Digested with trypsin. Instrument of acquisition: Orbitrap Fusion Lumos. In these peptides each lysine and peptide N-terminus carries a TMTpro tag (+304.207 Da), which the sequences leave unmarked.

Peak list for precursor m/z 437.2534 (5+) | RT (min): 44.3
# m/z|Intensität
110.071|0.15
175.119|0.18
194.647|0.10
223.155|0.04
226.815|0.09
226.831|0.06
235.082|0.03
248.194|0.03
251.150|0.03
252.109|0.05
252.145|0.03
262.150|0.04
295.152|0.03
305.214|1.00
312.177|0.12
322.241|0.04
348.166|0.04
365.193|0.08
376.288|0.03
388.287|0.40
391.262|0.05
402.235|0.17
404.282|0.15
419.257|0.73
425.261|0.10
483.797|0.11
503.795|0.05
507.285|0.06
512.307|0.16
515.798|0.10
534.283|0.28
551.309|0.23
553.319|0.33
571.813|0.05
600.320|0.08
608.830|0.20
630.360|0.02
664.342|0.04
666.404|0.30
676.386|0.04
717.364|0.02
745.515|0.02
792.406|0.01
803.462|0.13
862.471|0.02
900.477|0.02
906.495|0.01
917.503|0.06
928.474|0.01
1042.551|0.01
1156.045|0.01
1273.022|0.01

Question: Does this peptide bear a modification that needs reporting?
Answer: No, nothing to report.

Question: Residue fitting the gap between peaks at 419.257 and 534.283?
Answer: That is a gap of 115.026, so it matches aspartate (D) (residue mass 115.027).

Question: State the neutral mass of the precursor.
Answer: The neutral mass is 2181.231 Da, from (m/z − 1.00728) × 5.

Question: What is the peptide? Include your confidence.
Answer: {"NDKGELNHIQIHR": 0.99}

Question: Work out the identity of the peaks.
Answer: 175.119 -> y1; 312.177 -> y2; 425.261 -> y3; 553.319 -> y4; 666.404 -> y5; 803.462 -> y6; 402.235 -> y6(2+); 917.503 -> y7; 515.798 -> y8(2+); 608.830 -> y10(2+); 419.257 -> b1; 534.283 -> b2; 483.797 -> b3(2+); 512.307 -> b4(2+); 295.152 -> y2-NH3; 900.477 -> y7-NH3; 507.285 -> y8-NH3(2+); 600.320 -> y10-NH3(2+); 503.795 -> b4-NH3(2+); 391.262 -> a1; 223.155 -> internal HI-CO; 251.150 -> internal HI; 252.109 -> internal NH; 365.193 -> internal LNH; 110.071 -> immonium H; 305.214 -> intact tag